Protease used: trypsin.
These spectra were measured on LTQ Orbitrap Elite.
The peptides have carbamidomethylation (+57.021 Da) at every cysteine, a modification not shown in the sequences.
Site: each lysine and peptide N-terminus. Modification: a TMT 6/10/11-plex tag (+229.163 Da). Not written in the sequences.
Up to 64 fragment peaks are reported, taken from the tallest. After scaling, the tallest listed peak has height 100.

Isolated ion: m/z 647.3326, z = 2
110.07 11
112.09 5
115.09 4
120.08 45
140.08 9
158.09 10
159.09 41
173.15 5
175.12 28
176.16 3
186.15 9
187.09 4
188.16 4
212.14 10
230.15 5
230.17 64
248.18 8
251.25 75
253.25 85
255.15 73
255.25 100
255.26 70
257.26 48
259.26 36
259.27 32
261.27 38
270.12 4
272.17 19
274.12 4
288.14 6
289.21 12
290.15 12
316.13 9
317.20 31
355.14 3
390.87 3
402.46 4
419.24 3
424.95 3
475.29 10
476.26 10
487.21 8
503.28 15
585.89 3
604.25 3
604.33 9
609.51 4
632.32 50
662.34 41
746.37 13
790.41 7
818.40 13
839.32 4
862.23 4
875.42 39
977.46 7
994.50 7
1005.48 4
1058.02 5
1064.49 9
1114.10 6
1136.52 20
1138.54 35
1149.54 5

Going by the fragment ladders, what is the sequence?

Since the precursor at m/z 647.3326 has charge 2+, its neutral mass is 1292.651 Da.

We read the y series from the C-terminus, starting from water plus a proton (19.018):
y1 175.12: +156.10 = R
y2 272.17: +97.05 = P
y3 419.24: +147.07 = F
y4 476.26: +57.02 = G
y5 662.34: +186.08 = W
y7 977.46: +315.12 = maybe E + W; order not shown
Difference between MH+ and the last y ion: 316.20 = S with the terminal +229.16

Series: b; read from: N-terminus; start: a proton (1.007):
b1 317.20: +316.19 = S with the terminal +229.16
b2 503.28: +186.08 = W
b3 632.32: +129.04 = E
b4 818.40: +186.08 = W
b5 875.42: +57.02 = G
Remainder from the last b ion to MH+ minus water: 400.23 = a gap, left open

The assignment is SWEWGFPR, and calculation gives its mass as 1292.650 Da.

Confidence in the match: 99%
Matched peaks:
ion	m/z
y1	175.12
y2	272.17
y3	419.24
y4	476.26
y5	662.34
y7	977.46
b1	317.20
b2	503.28
b3	632.32
b4	818.40
b5	875.42
y1-NH3	158.09
y2-NH3	255.15
a1	289.21
a2	475.29
a3	604.33
a4	790.41
imm. R-NH3	112.09
imm. F	120.08
imm. W	159.09
cleaved tag	230.17